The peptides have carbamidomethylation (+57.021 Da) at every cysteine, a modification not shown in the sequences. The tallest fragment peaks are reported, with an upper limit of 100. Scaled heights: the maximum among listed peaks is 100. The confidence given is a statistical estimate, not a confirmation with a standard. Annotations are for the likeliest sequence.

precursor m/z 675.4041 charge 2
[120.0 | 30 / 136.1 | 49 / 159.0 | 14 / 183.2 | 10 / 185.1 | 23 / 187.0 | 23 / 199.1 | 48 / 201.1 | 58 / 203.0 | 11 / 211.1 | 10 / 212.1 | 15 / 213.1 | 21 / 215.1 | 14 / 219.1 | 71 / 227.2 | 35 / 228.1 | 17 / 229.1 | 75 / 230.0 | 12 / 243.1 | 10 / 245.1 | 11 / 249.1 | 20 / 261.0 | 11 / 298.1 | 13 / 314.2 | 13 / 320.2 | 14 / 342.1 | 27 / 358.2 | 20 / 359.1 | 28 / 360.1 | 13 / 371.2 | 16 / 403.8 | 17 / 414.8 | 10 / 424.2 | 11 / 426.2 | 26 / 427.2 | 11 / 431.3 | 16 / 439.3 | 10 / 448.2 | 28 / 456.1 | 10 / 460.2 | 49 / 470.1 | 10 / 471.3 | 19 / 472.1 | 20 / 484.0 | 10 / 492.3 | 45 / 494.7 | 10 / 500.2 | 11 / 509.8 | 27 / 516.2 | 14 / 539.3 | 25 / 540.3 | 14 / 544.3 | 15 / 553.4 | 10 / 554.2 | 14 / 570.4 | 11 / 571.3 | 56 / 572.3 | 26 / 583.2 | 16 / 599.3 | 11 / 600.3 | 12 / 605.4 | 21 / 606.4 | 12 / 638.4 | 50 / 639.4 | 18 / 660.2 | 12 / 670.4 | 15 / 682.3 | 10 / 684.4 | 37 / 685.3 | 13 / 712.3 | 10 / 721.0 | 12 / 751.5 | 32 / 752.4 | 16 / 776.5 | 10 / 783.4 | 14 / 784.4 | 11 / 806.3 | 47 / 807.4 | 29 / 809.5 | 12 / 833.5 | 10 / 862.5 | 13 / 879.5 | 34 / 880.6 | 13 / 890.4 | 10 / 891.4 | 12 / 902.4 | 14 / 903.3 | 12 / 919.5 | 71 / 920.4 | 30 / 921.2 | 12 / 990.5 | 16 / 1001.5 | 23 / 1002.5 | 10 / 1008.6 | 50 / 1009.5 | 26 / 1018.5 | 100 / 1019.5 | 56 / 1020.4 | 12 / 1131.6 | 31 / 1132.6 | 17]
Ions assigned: y1 (185.1), y2 (298.1), y3 (426.2), y4 (539.3), y5 (638.4), y6 (751.5), y7 (879.5), y8 (1008.6), b2 (229.1), b3 (342.1), b4 (471.3), b5 (599.3), b6 (712.3), b2-H2O (211.1), a2 (201.1), a3 (314.2), y5 iso1 (639.4), y6 iso1 (752.4), y7 iso1 (880.6), y8 iso1 (1009.5)
Putative peptide: DLIEQIVLQLR(+10)
Est. probability: 0.99
PTMs: a heavy SILAC label on R11; Elemental formula: C54[13C]6H106N12[15N]4O18; Mass error: -1.3 ppm

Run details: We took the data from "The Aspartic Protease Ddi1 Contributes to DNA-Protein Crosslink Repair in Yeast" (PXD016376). This sample is of Saccharomyces cerevisiae origin. Protein digestion was performed with trypsin. Precursors were fragmented using HCD; instrument: Orbitrap Fusion. MS2 resolution: low (0.5 m/z tolerance).